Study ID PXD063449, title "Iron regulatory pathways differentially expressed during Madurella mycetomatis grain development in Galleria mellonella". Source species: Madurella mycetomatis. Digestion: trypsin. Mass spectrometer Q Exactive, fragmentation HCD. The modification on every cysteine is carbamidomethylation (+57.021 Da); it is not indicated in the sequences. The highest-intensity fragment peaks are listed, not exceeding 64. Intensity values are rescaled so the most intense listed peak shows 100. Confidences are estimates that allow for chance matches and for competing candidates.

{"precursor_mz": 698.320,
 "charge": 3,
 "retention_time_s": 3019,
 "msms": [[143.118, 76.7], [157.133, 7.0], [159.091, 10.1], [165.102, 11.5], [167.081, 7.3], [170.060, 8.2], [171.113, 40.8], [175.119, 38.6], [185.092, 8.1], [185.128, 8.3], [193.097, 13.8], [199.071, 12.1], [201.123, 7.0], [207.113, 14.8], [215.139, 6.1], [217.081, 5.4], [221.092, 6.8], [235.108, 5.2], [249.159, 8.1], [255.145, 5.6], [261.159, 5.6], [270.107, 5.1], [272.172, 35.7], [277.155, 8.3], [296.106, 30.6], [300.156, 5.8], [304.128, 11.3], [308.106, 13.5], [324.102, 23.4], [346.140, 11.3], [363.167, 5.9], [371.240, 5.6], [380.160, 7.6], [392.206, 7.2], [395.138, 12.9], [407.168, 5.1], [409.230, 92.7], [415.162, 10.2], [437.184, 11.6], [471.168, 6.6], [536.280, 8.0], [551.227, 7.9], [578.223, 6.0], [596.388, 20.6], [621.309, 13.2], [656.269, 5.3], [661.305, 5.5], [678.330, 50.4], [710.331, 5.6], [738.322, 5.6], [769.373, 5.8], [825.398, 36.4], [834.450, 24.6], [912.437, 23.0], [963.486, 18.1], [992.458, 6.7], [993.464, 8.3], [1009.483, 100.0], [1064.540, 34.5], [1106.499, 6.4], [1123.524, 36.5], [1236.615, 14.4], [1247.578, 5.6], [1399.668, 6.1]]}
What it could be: {"AVESFCYLNPSFGPDHPR": "99%"}
Formula: C94H133N25O28S
Bond coverage: 13 of 17
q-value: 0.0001
Protein: Isopenicillin N synthase (MMYC01_200574, A0A175WGJ3)
Residues: 99-116
Observed mass: 2091.938 Da
Order not shown by the fragments: A1-V2, S4-C6, P14-D15
Ions assigned: 143.118 a2, 167.081 internal PS-H2O, 171.113 b2, 175.119 y1, 185.092 internal PS, 199.071 internal ES-H2O, 207.113 internal SF-CO, 217.081 internal ES, 235.108 internal SF, 249.159 internal YL-CO, 255.145 y2-NH3, 270.107 internal GPD, 272.172 y2, 277.155 internal YL, 296.106 internal CY-CO, 300.156 b3, 308.106 internal FC, 324.102 internal CY, 392.206 y3-NH3, 395.138 internal SFC, 407.168 internal GPDH, 409.230 y3, 437.184 internal CYL, 471.168 internal FCY, 551.227 internal CYLN, 621.309 y5, 661.305 y6-NH3, 678.330 y6, 825.398 y7, 912.437 y8, 992.458 y9-NH3, 993.464 y9-NH3 isotope, 1009.483 y9, 1106.499 y10-NH3, 1123.524 y10, 1236.615 y11, 1399.668 y12